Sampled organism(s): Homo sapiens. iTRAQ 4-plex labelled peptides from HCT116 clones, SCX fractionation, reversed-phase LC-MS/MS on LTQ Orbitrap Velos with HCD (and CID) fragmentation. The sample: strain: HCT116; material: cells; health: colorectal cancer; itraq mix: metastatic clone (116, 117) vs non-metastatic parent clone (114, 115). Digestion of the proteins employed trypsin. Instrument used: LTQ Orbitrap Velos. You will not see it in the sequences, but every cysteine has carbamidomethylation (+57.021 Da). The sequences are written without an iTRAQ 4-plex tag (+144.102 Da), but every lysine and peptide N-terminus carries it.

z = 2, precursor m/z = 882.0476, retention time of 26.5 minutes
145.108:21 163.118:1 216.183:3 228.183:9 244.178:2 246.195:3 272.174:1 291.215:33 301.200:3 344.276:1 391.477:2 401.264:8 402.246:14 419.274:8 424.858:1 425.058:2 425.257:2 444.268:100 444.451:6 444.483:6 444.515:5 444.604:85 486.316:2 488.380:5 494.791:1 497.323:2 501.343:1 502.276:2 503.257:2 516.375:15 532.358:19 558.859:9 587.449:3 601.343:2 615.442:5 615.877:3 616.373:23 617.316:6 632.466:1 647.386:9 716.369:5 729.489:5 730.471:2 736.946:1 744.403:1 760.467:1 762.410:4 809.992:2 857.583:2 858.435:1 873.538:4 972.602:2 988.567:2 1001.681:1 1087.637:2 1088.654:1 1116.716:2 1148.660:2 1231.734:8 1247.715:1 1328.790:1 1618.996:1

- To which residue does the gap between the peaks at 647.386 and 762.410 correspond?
  That is a gap of 115.024, so it matches aspartate (D) (residue mass 115.027).

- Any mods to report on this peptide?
  Nope.

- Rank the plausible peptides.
  VKVNKDDIQK
Estimated probability: 0.99

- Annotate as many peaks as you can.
  291.215 y1, 419.274 y2, 532.358 y3, 647.386 y4, 762.410 y5, 1148.660 y7, 1247.715 y8, 760.467 y9++, 244.178 b1, 516.375 b2, 615.442 b3, 729.489 b4, 1001.681 b5, 501.343 b5++, 1116.716 b6, 558.859 b6++, 1231.734 b7, 616.373 b7++, 736.946 b9++, 401.264 y2-H2O, 402.246 y2-NH3, 744.403 y5-H2O, 216.183 a1, 488.380 a2, 587.449 a3, 873.538 prec-NH3++, 486.316 KVN internal, 502.276 NKD internal, 503.257 KDD internal, 601.343 VNKD internal, 145.108 cleaved tag

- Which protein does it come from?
  Myosin-9 (MYH9, P35579), residues 65 to 74.

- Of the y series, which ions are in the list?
  y1, y2, y3, y4, y5, y7, y8 and y9.

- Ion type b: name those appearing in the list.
  b1, b2, b3, b4, b5, b6, b7 and b9.